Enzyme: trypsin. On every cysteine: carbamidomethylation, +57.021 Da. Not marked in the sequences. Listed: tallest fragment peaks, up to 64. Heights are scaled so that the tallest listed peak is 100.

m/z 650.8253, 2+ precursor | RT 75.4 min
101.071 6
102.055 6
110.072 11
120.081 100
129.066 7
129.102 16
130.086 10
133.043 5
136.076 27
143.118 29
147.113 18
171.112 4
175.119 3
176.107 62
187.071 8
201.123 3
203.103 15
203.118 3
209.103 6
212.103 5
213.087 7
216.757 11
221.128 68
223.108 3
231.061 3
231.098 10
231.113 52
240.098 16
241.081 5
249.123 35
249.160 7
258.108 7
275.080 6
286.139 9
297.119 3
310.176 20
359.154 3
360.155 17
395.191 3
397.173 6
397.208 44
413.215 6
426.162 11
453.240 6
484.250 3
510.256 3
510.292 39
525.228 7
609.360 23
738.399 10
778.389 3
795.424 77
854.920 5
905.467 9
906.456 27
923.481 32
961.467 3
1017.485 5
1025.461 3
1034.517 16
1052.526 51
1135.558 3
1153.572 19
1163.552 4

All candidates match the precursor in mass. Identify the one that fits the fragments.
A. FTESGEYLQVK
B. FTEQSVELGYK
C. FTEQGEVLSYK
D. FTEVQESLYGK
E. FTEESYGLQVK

C, which is FTEQGEVLSYK. How many b and y ions match? 5 for A, 7 for B, 11 for C, 5 for D and 5 for E.

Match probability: 99%
Fragment assignments:
y1 147.113
y2 310.176
y3 397.208
y4 510.292
y5 609.360
y6 738.399
y7 795.424
y8 923.481
y9 1052.526
y10 1153.572
b2 249.123
y1-H2O 129.102
y1-NH3 130.086
y8-H2O 905.467
y8-NH3 906.456
y8-H2O++ 453.240
y9-H2O 1034.517
y10-H2O 1135.558
b2-H2O 231.113
b3-H2O 360.155
a2 221.128
int(GE) 187.071
int(LS) 201.123
int(TE-CO) 203.103
int(TE-H2O) 213.087
int(TE) 231.098
int(EQ-H2O) 240.098
int(EQ) 258.108
int(GEV) 286.139
int(TEQ) 359.154
immonium Q 101.071
immonium E 102.055
immonium F 120.081
immonium Y 136.076